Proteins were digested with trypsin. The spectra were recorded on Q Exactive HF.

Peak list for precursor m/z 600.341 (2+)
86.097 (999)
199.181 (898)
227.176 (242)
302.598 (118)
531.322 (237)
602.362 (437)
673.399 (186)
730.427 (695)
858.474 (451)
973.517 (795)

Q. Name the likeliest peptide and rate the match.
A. LLDQGAAGLVSR, 0.99

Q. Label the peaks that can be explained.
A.
86.097 → immonium L/I
199.181 → a2
227.176 → b2
531.322 → y5
602.362 → y6
673.399 → y7
730.427 → y8
858.474 → y9
973.517 → y10